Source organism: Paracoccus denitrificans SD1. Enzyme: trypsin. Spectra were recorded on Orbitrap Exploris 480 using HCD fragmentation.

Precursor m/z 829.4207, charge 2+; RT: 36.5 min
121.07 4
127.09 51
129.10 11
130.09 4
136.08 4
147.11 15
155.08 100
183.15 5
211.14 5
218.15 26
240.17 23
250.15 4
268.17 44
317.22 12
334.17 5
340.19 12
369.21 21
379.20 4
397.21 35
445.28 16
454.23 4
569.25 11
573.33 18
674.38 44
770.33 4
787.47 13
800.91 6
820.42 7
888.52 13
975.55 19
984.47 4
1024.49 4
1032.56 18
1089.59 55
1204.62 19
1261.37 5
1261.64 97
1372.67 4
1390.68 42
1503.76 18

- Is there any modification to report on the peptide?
  Yes. Mods: deamidation on N6.

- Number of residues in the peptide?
  17 residues in total.

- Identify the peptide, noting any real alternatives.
  #1 GPLEGN[Deamidated]GGSTITQQVAK (99%)

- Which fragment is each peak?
  a2 at 127.09 | y1-H2O at 129.10 | y1-NH3 at 130.09 | y1 at 147.11 | b2 at 155.08 | int. PL-CO at 183.15 | int. PL at 211.14 | y2 at 218.15 | a3 at 240.17 | b3-H2O at 250.15 | b3 at 268.17 | y3 at 317.22 | int. PLE at 340.19 | a4 at 369.21 | b4-H2O at 379.20 | b4 at 397.21 | y4 at 445.28 | b5 at 454.23 | b6 at 569.25 | y5 at 573.33 | y6 at 674.38 | b9 at 770.33 | y7 at 787.47 | y16(2+) at 800.91 | p-H2O(2+) at 820.42 | y8 at 888.52 | y9 at 975.55 | b11 at 984.47 | y10 at 1032.56 | y11 at 1089.59 | y12 at 1204.62 | y13 at 1261.64 | y14-H2O at 1372.67 | y14 at 1390.68 | y15 at 1503.76

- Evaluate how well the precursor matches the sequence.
  With a calculated m/z of 829.4232, the error comes to -3.0 ppm.

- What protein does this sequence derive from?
  peptidoglycan glycosyltransferase (Pden_2033, A1B3N1), residues 166 to 182.